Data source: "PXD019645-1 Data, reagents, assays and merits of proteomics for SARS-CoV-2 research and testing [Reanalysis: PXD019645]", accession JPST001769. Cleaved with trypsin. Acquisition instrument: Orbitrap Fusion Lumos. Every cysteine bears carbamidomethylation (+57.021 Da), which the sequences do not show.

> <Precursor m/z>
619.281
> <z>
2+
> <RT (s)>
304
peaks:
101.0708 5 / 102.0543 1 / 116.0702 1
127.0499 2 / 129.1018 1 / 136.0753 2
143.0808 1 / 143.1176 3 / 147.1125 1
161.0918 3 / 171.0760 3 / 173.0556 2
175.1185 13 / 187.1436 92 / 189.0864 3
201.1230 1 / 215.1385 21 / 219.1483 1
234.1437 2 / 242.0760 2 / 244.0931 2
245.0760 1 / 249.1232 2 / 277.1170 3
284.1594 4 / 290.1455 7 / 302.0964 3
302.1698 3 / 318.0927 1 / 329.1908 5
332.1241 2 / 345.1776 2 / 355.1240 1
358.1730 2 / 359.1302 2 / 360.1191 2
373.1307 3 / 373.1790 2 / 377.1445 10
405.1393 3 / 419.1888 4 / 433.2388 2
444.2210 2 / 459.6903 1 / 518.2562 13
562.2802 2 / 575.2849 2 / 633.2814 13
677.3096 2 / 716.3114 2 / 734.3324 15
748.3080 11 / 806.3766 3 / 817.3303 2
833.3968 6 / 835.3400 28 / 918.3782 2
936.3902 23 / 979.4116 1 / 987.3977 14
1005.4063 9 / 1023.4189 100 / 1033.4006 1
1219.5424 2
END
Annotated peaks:
- y1 +R, 175.1185
- y2 +D, 290.1455
- y3 +E, 419.1888
- y4 +V, 518.2562
- y5 +D, 633.2814
- y6 +D, 748.3080
- y7 +S, 835.3400
- y8 +T, 936.3902
- y9 +S, 1023.4189
- b2 +TL, 215.1385
- b3 +S, 302.1698
- y7-H2O, 817.3303
- y8-H2O, 918.3782
- y8-H2O²⁺, 459.6903
- y9-H2O, 1005.4063
- b3-H2O, 284.1594
- a2, 187.1436
- internal-ST-CO, 161.0918
- internal-ST-H2O, 171.0760
- internal-ST, 189.0864
- internal-LS, 201.1230
- internal-ED, 245.0760
- internal-SDD, 318.0927
- imm E, 102.0543
Potential peptides:
1. TLSTSDDVEDR, 0.99
Elemental formula: C48H80N14O24
Explained intensity: 75%
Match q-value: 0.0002
Measured neutral mass: 1236.547 Da